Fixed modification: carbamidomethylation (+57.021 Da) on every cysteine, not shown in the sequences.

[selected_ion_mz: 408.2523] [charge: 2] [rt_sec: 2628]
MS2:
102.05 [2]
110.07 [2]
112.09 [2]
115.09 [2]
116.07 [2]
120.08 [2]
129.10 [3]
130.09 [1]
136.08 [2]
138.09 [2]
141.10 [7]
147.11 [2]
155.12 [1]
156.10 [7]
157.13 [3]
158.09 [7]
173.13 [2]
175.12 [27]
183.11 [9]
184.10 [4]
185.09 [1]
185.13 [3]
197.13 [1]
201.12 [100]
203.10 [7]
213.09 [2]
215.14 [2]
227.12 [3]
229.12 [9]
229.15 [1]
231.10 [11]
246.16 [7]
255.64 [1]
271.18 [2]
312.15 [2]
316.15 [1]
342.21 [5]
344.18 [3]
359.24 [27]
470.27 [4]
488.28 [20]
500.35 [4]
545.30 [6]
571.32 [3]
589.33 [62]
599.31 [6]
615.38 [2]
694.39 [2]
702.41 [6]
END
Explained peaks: imm. R-NH3 (112.09); y1-NH3 (158.09); a2 (173.13); y1 (175.12); b2-H2O (183.11); b2 (201.12); int DL (229.12); y2-NH3 (271.18); b3 (316.15); y4 (500.35); y5 (615.38); y6 (702.41)
Putative IDs:
#1 ISDLVLR (75%)
#2 IITALER (10%)

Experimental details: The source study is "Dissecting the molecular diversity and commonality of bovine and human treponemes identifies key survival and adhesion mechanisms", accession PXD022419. The sample: material: cell pellet. Enzyme used for proteolysis: trypsin. The instrument was Q Exactive.